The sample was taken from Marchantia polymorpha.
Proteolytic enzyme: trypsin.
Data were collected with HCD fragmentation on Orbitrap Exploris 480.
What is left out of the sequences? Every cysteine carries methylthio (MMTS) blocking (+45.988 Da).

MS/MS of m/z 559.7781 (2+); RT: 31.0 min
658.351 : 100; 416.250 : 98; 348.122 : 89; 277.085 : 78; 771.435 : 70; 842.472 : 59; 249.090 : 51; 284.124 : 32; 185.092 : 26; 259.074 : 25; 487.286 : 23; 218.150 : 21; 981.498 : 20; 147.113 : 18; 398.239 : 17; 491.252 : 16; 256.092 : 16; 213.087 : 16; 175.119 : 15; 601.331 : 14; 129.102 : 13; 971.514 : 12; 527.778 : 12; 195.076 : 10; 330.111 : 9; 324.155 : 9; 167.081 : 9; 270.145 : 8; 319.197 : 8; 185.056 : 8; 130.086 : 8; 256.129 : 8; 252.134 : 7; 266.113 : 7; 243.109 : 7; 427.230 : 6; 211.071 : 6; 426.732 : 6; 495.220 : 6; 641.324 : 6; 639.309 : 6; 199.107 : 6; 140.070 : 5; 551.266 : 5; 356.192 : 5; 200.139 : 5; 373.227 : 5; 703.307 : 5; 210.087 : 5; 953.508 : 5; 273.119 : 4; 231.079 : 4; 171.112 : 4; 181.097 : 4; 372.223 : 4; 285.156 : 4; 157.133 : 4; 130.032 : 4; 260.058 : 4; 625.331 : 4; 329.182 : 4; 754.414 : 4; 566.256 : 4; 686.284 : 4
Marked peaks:
- 147.11: y1 +K
- 218.15: y2 +A
- 319.20: y3 +T
- 416.25: y4 +P
- 487.29: y5 +A
- 601.33: y6 +N
- 658.35: y7 +G
- 771.44: y8 +L
- 842.47: y9 +A
- 971.51: y10 +E
- 277.09: b2 +M(ox)E
- 348.12: b3 +A
- 703.31: b7
- 129.10: y1-H2O
- 130.09: y1-NH3
- 200.14: y2-H2O
- 398.24: y4-H2O
- 641.32: y7-NH3
- 754.41: y8-NH3
- 953.51: y10-H2O
- 213.09: b2-CH4SO
- 259.07: b2-H2O
- 284.12: b3-CH4SO
- 330.11: b3-H2O
- 639.31: b7-CH4SO
- 686.28: b7-NH3
- 249.09: a2
- 527.78: p-CH4SO^2+
- 551.27: p-NH3^2+
- 171.11: int. LG
- 181.10: int. PT-H2O
- 199.11: int. PT
- 243.11: int. GNA
- 252.13: int. APT-H2O
- 270.15: int. APT
- 285.16: int. LGN
- 356.19: int. ALGN
Best hit: M(ox)EALGNAPTAK, confident
Elemental formula: C46H79N13O17S
Intensity explained: 79%
Bond coverage: 10 of 10
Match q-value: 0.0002
Precursor neutral mass: 1117.542 Da